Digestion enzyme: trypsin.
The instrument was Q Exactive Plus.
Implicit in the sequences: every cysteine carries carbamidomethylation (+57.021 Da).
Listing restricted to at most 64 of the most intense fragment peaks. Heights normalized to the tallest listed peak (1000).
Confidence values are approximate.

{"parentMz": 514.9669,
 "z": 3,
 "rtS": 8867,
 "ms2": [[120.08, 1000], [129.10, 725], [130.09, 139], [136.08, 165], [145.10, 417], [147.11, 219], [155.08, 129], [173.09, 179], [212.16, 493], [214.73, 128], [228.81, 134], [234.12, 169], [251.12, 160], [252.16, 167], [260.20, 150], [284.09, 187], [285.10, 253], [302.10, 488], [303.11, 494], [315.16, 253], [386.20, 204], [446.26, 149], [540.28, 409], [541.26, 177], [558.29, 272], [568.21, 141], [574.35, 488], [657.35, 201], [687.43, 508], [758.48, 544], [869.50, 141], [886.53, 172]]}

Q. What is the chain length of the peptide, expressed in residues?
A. It contains 15 residues.

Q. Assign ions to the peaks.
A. 147.11 [y1 +K]; 260.20 [y2 +L]; 574.35 [y5 +SNI]; 687.43 [y6 +L]; 758.48 [y7 +A]; 886.53 [y8 +Q]; 173.09 [b2 +TA]; 386.20 [b4 +NV]; 558.29 [b6 +TA]; 657.35 [b7 +V]; 129.10 [y1-H2O]; 130.09 [y1-NH3]; 869.50 [y8-NH3]; 155.08 [b2-H2O]; 540.28 [b6-H2O]; 541.26 [b6-NH3]; 145.10 [a2]; 315.16 [int(NVT)]

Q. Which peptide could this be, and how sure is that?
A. TANVTAVQALSNILK, probability 99%

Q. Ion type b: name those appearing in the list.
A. b2, b4, b6 and b7.

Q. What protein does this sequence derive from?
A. T-complex protein 1 subunit alpha (PBANKA_0916200, A0A509AI32), residues 17 to 31.

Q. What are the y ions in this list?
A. y1, y2, y5, y6, y7 and y8.

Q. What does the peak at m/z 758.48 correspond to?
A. The identity of the m/z 758.48 peak is y7: the last 7 residues (ALSNILK), charge 1+.